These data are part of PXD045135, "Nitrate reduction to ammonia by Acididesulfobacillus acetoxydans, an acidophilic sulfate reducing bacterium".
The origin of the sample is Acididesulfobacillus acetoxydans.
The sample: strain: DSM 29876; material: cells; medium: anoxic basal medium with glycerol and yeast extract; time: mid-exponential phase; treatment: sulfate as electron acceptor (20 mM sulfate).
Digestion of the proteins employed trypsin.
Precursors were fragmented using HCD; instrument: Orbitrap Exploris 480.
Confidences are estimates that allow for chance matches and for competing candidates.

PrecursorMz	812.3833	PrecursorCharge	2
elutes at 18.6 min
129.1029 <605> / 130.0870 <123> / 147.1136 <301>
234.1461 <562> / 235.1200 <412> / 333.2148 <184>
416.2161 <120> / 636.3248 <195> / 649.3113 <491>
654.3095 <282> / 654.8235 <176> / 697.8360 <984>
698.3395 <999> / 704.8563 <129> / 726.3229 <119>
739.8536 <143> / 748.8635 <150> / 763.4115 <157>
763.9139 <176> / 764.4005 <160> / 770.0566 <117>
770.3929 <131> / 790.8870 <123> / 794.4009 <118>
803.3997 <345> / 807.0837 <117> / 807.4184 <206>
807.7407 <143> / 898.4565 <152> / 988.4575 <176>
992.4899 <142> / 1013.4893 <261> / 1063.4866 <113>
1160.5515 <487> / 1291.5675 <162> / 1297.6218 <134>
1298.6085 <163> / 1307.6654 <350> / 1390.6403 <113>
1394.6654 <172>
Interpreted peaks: [(129.10, "y_1-H2O"), (130.09, "y_1-NH3"), (147.11, "y_1"), (234.15, "y_2"), (235.12, "internal PH"), (333.21, "y_3"), (636.32, "y_6"), (649.31, "y_11++"), (697.84, "y_12++"), (698.34, "y_12++ M+1"), (726.32, "b_7"), (739.85, "y_13-NH3++"), (898.46, "y_8"), (988.46, "b_9"), (1013.49, "y_9"), (1160.55, "y_10"), (1291.57, "b_12"), (1297.62, "y_11"), (1390.64, "b_13"), (1394.67, "y_12")]
Likeliest peptide: GATPHFDYVSSEVSK
P(correct): 90%
Alternatives: none
Modifications: none
Formula: C72H106N18O25
Monoisotopic mass: 1622.7577 Da
Error: -3.4 ppm
Share of listed intensity explained: 66%
Taxon: Acididesulfobacillus acetoxydans
Measured neutral mass: 1622.752 Da
Order not fixed by the main ion series: G1-T3, Y8-V9, S10-E12